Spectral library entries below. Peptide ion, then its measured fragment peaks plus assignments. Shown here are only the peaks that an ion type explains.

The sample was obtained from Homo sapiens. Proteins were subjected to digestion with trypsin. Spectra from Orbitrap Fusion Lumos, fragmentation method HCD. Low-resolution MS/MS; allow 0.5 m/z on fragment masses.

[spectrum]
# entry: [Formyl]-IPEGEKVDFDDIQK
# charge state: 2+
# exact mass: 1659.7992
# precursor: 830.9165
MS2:
(147.2,0.36) y1+
(239.3,0.47) b2+
(257.3,0.56) y2-H2O+
(258.3,0.77) y2-NH3+
(275.3,0.56) y2+
(368.3,0.27) b3+
(388.4,0.39) y3+
(425.3,0.35) b4+
(503.4,0.35) y4+
(554.3,0.39) b5+
(618.5,0.15) y5+
(647.4,0.21) y11++
(760.5,0.81) y13++
(765.5,0.35) y6+
(766.5,0.11) y6+ isotope
(781.6,0.40) b7+
(782.6,0.12) b7+ isotope
(822.3,0.23) precursor-H2O++
(880.5,0.55) y7+
(881.5,0.21) y7+ isotope
(896.5,0.29) b8+
(897.5,0.11) b8+ isotope
(961.6,0.11) y8-H2O+
(979.6,0.64) y8+
(980.6,0.25) y8+ isotope
(1107.6,0.44) y9+
(1108.7,0.19) y9+ isotope
(1158.6,0.24) b10+
(1159.6,0.13) b10+ isotope
(1236.7,0.13) y10+
(1273.7,1.00) b11+
(1274.7,0.47) b11+ isotope
(1293.8,0.40) y11+
(1294.7,0.20) y11+ isotope
(1358.8,0.11) a12+
(1386.8,0.15) b12+
(1387.8,0.10) b12+ isotope
(1422.8,0.18) y12+
(1423.8,0.12) y12+ isotope
Match probability: 90%

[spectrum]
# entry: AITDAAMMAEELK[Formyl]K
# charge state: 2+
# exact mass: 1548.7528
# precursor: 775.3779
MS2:
(147.1,0.31) y1+
(157.1,0.87) a2+
(185.1,1.00) b2+
(303.2,0.29) y2+
(401.3,0.31) b4+
(416.4,0.31) y3+
(543.3,0.24) b6+
(674.4,0.62) y5+ or b7+
(745.5,0.65) y6+
(876.5,0.88) y7+
(1007.6,0.89) y8+
(1008.5,0.43) y8+ isotope
(1078.6,0.76) y9+
(1079.5,0.34) y9+ isotope
(1149.6,0.37) y10+
(1264.7,0.34) y11+
(1365.8,0.50) y12+
(1366.9,0.32) y12+ isotope
Match probability: 90%

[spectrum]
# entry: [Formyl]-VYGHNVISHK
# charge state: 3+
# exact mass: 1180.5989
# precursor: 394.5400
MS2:
(110.1,0.29) imm. H
(129.1,0.72) y1-H2O+
(136.2,1.00) imm. Y
(147.2,0.23) y1+
(266.2,0.12) y2-H2O+
(284.2,0.13) y2+
(291.2,0.07) b2+
(371.3,0.25) y3+
(417.8,0.11) y7++
(446.4,0.15) y8++
(484.4,0.14) y4+
(518.4,0.05) b9++
(527.8,0.05) y9++
(583.5,0.07) y5+
(599.3,0.13) b5+
(600.3,0.05) b5+ isotope
(697.5,0.19) y6+
Match probability: 90%

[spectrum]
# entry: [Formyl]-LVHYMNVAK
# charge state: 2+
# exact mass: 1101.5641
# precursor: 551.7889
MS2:
(110.2,0.56) imm. H
(129.2,1.00) y1-H2O+
(136.2,0.21) imm. Y
(147.2,0.62) y1+
(200.2,0.15) y2-H2O+
(218.2,0.32) y2+
(378.3,0.45) b3+
(379.3,0.13) b3+ isotope
(431.8,0.62) y7++
(481.5,0.10) y8++
(541.4,0.26) b4+
(542.5,0.11) b4+ isotope
(562.3,0.21) y5+
(563.4,0.10) y5+ isotope
(672.4,0.18) b5+
(673.4,0.10) b5+ isotope
(725.5,0.35) y6+
(726.4,0.21) y6+ isotope
(786.4,0.40) b6+
(862.5,0.53) y7+
(863.5,0.25) y7+ isotope
(885.5,0.26) b7+
(886.5,0.16) b7+ isotope
(956.5,0.09) b8+
Match probability: 85%